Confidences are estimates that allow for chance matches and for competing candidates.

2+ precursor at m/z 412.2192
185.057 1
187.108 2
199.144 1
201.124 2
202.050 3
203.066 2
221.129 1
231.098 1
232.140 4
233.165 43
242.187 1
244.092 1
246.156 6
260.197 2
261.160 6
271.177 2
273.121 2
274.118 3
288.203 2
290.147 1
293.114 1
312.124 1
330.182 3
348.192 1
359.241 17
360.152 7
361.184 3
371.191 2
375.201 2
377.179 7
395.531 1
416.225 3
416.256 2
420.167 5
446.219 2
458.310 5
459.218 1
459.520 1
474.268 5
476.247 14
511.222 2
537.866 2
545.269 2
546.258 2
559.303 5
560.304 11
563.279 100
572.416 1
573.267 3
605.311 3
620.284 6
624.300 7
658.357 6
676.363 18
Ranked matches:
  FLSVSDR [99%]
PTMs: none
Chemical formula: C36H58N10O12
Calculated mass: 822.4236 Da
Bonds covered: 5 of 6
Protein's organism: Saccharomyces cerevisiae
Residues the ladder does not order: D6-R7
Peak identities: 290.15 y2, 377.18 y3, 476.25 y4, 563.28 y5, 676.36 y6, 261.16 b2, 348.19 b3, 273.12 y2-NH3, 360.15 y3-NH3, 459.22 y4-NH3, 545.27 y5-H2O, 546.26 y5-NH3, 658.36 y6-H2O, 330.18 b3-H2O, 233.17 a2, 185.06 internal-SD-H2O, 187.11 internal-SV, 201.12 internal-LS, 203.07 internal-SD

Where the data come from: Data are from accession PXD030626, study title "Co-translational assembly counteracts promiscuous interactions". The sample under study is from Saccharomyces cerevisiae. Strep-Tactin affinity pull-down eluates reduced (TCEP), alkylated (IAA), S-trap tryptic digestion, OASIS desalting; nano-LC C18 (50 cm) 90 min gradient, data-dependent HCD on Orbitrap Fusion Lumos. Experimental condition: material: affinity pull-down eluate. The peptides result from digestion with trypsin. For these measurements the instrument was Orbitrap Fusion Lumos. Charge deconvolution was applied to those fragments whose charge was readable.